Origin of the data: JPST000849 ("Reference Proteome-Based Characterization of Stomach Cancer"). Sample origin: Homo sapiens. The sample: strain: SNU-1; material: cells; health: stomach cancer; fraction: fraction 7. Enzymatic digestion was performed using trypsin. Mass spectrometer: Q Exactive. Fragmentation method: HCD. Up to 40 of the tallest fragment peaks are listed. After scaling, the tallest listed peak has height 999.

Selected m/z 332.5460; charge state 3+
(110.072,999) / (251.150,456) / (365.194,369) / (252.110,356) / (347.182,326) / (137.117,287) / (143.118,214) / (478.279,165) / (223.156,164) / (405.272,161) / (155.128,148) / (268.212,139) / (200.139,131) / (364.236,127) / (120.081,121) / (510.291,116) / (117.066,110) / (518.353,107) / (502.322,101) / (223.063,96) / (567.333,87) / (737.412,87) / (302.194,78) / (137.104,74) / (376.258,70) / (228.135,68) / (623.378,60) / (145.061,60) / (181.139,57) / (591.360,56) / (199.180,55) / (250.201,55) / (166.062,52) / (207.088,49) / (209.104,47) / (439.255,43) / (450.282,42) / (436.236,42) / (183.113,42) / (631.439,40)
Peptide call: HNLLLHLK[+8.0142] 0.99
Elemental formula: C40[13C]6H78N12[15N]2O10
Precursor error: -0.6 ppm
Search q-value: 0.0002
Protein's organism: Homo sapiens
Observed mass: 994.616 Da
Order not shown by the fragments: H1-N2
What each peak is:
(110.072,999) "immonium H" / (251.150,456) "int LH" / (365.194,369) "b3" / (252.110,356) "b2" / (347.182,326) "b3-H2O" / (137.117,287) "y1-H2O" / (143.118,214) "unassigned" / (478.279,165) "b4" / (223.156,164) "int LH-CO" / (405.272,161) "y3" / (155.128,148) "y1" / (268.212,139) "y2" / (200.139,131) "int NL-CO" / (364.236,127) "int LLH" / (120.081,121) "unassigned" / (510.291,116) "unassigned" / (117.066,110) "unassigned" / (518.353,107) "y4" / (502.322,101) "unassigned" / (223.063,96) "unassigned" / (567.333,87) "unassigned" / (737.412,87) "unassigned" / (302.194,78) "unassigned" / (137.104,74) "unassigned" / (376.258,70) "unassigned" / (228.135,68) "int NL" / (623.378,60) "unassigned" / (145.061,60) "unassigned" / (181.139,57) "unassigned" / (591.360,56) "b5" / (199.180,55) "unassigned" / (250.201,55) "y2-H2O" / (166.062,52) "unassigned" / (207.088,49) "unassigned" / (209.104,47) "unassigned" / (439.255,43) "unassigned" / (450.282,42) "a4" / (436.236,42) "unassigned" / (183.113,42) "unassigned" / (631.439,40) "y5"